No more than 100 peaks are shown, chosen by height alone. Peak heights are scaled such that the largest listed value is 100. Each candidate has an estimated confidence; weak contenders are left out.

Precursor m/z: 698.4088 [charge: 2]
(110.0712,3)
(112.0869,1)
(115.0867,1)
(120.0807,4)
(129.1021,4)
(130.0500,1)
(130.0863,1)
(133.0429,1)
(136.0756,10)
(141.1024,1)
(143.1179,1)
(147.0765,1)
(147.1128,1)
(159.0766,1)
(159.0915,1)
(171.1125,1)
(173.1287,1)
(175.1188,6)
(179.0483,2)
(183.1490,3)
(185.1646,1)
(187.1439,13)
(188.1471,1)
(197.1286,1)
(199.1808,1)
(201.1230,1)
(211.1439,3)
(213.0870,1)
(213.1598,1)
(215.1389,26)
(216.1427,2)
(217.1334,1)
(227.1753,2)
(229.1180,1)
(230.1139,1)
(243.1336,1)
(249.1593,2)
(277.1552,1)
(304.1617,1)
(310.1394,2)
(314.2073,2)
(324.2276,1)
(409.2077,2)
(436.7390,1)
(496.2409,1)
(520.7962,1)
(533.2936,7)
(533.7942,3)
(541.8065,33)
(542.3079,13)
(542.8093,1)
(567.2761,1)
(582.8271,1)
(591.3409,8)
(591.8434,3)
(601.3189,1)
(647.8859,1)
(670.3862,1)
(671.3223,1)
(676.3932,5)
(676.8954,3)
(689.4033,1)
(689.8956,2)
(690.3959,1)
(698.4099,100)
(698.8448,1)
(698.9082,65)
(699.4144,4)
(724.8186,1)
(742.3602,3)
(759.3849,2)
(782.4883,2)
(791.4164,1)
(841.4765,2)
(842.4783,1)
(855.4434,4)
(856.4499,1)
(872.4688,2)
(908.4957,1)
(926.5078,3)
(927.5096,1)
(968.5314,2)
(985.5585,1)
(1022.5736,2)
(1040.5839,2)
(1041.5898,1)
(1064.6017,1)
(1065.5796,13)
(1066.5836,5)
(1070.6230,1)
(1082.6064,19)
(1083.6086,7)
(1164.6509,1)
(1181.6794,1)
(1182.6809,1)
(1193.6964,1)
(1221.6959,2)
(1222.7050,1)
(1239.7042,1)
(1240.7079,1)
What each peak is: y(1) (175.1188), y(2) (304.1617), y(6) (759.3849), y(7) (872.4688), y(7) 2+ (436.7390), y(8) (985.5585), y(9) (1082.6064), y(9) 2+ (541.8065), y(10) (1181.6794), y(10) 2+ (591.3409), y(11) 2+ (647.8859), b(2) (215.1389), b(3) (314.2073), b(11) (1221.6959), y(5)-NH3 (671.3223), y(6)-NH3 (742.3602), y(7)-NH3 (855.4434), y(8)-NH3 (968.5314), y(9)-H2O (1064.6017), y(9)-NH3 (1065.5796), y(9)-NH3 2+ (533.2936), y(10)-NH3 (1164.6509), y(10)-NH3 2+ (582.8271), b(2)-H2O (197.1286), a(2) (187.1439), a(11) (1193.6964), prec-H2O 2+ (689.4033), prec-NH3 2+ (689.8956), prec 2+ (698.4099), int PL-CO (183.1490), int LV-CO (185.1646), int LL-CO (199.1808), int PL (211.1439), int LV (213.1598), int LL (227.1753), int PLL (324.2276), imm R-NH3 (112.0869), a(2) M+1 (188.1471), b(2) M+1 (216.1427), y(9)-NH3 2+ M+1 (533.7942), y(9) 2+ M+1 (542.3079), y(9) 2+ M+2 (542.8093), y(10) 2+ M+1 (591.8434), prec-NH3 2+ M+1 (690.3959), prec 2+ M+1 (698.9082), prec 2+ M+2 (699.4144), y(7)-NH3 M+1 (856.4499), y(9)-NH3 M+1 (1066.5836), y(9) M+1 (1083.6086), y(10) M+1 (1182.6809), b(11) M+1 (1222.7050)
Proposed peptide: TLVPLLANNRER
Confidence: 99%
Could also be: none
Chemical formula: C60H106N20O18; Calculated monoisotopic mass: 1394.7994 Da; Cleavages seen: 8 of 11; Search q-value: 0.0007; Source protein: S-arrestin (SAG, P08168); Protein's organism: Bos taurus; Neutral mass: 1394.803 Da; Order not fixed by the main ion series: A7-R10

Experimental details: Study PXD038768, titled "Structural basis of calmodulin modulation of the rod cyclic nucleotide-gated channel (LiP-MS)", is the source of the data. Material from Bos taurus was analysed. Experimental condition: material: rod outer segment membranes. Protein cleavage by trypsin. Spectra were acquired by HCD fragmentation; the instrument was Orbitrap Exploris 480.